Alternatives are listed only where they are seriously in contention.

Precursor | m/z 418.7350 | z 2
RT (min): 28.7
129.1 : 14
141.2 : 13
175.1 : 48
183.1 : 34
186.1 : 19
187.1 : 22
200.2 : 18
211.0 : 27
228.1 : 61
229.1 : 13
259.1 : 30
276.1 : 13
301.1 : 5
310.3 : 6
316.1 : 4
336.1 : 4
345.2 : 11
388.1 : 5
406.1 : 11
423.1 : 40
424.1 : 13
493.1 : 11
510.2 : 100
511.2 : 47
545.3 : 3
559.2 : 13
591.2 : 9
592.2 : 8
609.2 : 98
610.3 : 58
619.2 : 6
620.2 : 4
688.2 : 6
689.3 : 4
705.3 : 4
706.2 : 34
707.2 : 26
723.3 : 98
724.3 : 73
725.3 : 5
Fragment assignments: [(175.1, "y1 +R"), (276.1, "y2 +T"), (423.1, "y3 +F"), (510.2, "y4 +S"), (609.2, "y5 +V"), (723.3, "y6 +N"), (228.1, "b2 +IN"), (259.1, "y2-NH3"), (406.1, "y3-NH3"), (493.1, "y4-NH3"), (591.2, "y5-H2O"), (705.3, "y6-H2O"), (211.0, "b2-NH3"), (200.2, "a2"), (424.1, "y3 isotope")]
Matches: {"INVSFTR": 0.99}
Modified residues: none | Molecular formula: C37H61N11O11 | Explained intensity: 57% | Cleavages seen: 6 of 6 | Precursor neutral mass: 835.455 Da | Residues whose order the peaks leave open: none

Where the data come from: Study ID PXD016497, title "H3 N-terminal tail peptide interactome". Species of origin: Xenopus laevis. Recorded for this sample: material: egg extract; extract: biotinylated H3.3 N-terminal tail peptide pull-down, streptavidin beads. The proteins were cleaved with trypsin. Which instrument and fragmentation? Orbitrap Fusion and HCD. Low-resolution MS/MS; allow 0.5 m/z on fragment masses.